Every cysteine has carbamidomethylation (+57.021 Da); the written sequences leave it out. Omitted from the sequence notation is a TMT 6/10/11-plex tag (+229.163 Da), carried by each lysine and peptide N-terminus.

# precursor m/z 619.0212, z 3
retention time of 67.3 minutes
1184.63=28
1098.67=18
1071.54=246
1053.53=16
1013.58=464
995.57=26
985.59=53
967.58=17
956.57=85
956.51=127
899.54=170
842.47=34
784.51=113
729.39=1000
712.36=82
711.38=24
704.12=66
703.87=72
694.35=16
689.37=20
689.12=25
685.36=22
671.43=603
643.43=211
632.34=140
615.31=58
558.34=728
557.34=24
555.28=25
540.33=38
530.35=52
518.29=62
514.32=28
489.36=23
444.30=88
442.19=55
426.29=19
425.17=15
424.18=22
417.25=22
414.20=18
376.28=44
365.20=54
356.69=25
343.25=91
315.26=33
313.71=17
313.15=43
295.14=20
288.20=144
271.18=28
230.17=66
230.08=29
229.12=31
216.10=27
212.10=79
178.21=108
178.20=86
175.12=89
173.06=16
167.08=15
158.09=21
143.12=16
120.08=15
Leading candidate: LTNILDGGIPNTELR
Confidence in the match: 0.99
Elemental formula: C78[13C]4H140N21[15N]O26
Theoretical neutral mass: 1854.0414 Da
Protein: Peroxisomal acyl-coenzyme A oxidase 2 (Acox2, Q9QXD1)
Residues: 36-50
Observed mass: 1854.042 Da
Fragment matches:
* 175.12 = y1
* 288.20 = y2
* 417.25 = y3
* 518.29 = y4
* 632.34 = y5
* 729.39 = y6
* 365.20 = y6++
* 842.47 = y7
* 956.51 = y9
* 1071.54 = y10
* 1184.63 = y11
* 343.25 = b1
* 444.30 = b2
* 558.34 = b3
* 671.43 = b4
* 784.51 = b5
* 899.54 = b6
* 956.57 = b7
* 1013.58 = b8
* 158.09 = y1-NH3
* 271.18 = y2-NH3
* 615.31 = y5-NH3
* 711.38 = y6-H2O
* 712.36 = y6-NH3
* 356.69 = y6-NH3++
* 1053.53 = y10-H2O
* 426.29 = b2-H2O
* 540.33 = b3-H2O
* 995.57 = b8-H2O
* 315.26 = a1
* 530.35 = a3
* 643.43 = a4
* 985.59 = a8
* 173.06 = DG internal
* 212.10 = PN internal
* 216.10 = TN internal
* 229.12 = LD internal
* 230.08 = DGG internal
* 295.14 = PNT-H2O internal
* 313.15 = PNT internal
* 442.19 = PNTE internal
* 555.28 = PNTEL internal
* 230.17 = whole tag

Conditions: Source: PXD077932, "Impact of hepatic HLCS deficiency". Sample from Mus musculus. Sample details: run type: fraction series; material: liver; genotype: Hlcs floxed; time: 24 h fasted; tmt mix: eGFP-injected control and iCre-injected Hlcs liver knockout; fraction: 8. The proteins were cleaved with trypsin. Note that the data were acquired on Orbitrap Fusion Lumos with HCD fragmentation.